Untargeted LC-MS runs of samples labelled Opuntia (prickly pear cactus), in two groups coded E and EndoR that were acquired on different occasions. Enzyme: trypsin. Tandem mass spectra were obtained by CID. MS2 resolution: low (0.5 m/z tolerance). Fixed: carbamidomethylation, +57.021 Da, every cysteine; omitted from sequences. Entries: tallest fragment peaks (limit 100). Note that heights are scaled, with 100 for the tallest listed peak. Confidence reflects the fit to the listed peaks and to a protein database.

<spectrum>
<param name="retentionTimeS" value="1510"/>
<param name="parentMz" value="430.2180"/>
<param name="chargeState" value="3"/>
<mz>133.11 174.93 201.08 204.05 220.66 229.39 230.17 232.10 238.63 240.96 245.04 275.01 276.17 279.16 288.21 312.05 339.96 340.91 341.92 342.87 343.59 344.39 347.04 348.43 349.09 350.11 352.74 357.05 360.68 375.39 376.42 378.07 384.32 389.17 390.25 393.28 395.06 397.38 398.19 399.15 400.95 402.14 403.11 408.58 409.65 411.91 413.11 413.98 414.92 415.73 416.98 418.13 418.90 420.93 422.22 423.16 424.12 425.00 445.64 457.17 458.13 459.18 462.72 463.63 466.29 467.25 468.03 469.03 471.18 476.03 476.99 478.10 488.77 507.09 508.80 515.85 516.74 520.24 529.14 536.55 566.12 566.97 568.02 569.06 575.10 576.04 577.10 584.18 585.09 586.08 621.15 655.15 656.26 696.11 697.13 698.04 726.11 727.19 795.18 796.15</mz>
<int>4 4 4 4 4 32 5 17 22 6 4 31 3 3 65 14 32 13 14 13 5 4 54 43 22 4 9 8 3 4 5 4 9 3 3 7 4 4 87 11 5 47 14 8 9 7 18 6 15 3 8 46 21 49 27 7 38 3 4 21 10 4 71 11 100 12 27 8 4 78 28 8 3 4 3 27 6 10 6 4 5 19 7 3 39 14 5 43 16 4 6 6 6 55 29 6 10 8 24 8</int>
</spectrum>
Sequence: EEVKVEVEDGR - 99%
Chemical formula: C53H89N15O22; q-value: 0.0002; Precursor neutral mass: 1287.632 Da; Order taken from the database: none
Fragment annotation: 466.29: y8(2+) | 476.03: y4 | 288.21: y5(2+) | 347.04: y3 | 402.14: y7(2+) | 575.10: y5 | 424.12: parent-18(3+) | 476.99: y4 iso1 | 515.85: y9(2+) | 468.03: b4-18 | 238.63: y4(2+) | 232.10: y2 | 576.04: y5 iso1 | 520.24: b9-18(2+) | 352.74: y6(2+) | 174.93: y1